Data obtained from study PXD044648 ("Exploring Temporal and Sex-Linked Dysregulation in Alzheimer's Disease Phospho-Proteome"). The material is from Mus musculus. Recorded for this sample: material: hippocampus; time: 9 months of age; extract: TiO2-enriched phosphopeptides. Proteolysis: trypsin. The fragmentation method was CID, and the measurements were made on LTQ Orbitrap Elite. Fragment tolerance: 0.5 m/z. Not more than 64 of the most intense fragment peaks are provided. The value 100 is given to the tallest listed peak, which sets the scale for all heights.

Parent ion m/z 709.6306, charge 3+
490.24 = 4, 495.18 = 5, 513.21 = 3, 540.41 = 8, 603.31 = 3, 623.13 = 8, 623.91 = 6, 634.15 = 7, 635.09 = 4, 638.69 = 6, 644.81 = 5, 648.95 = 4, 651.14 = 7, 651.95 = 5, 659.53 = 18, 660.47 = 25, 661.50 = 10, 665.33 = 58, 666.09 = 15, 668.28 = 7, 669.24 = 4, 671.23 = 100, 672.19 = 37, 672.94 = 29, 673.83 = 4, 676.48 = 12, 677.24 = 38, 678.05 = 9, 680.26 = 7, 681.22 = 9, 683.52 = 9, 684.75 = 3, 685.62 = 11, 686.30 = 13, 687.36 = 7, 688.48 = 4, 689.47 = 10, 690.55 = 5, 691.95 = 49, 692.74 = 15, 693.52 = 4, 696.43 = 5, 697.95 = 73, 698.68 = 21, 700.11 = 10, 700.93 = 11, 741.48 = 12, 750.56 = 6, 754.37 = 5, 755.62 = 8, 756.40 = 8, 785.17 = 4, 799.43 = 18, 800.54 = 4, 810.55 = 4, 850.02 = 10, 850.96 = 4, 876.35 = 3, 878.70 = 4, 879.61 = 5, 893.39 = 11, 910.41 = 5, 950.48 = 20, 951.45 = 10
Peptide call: QVNSTSS(ph)PS(ph)PEHLLAEDR
ID confidence: 70%
Alternatives: QVNSTS(ph)SPS(ph)PEHLLAEDR (confidence 25%)
The fragments leave the site open.
Protein match: Uracil phosphoribosyltransferase homolog (Uprt, B1AVZ0)
Residues: 17-34
Organism: Mus musculus
Precursor neutral mass: 2125.870 Da
Fragment matches, taking the likeliest candidate: y4 490.24 | y9(2+) 540.41 | y5 603.31 | precursor-H3PO4(3+) 677.24 | b7-H3PO4 686.30 | b7-H3PO4 13C 687.36 | y13(2+) 799.43 | y14(2+) 850.02 | y15(2+) 893.39 | y16(2+) or b9-H3PO4 950.48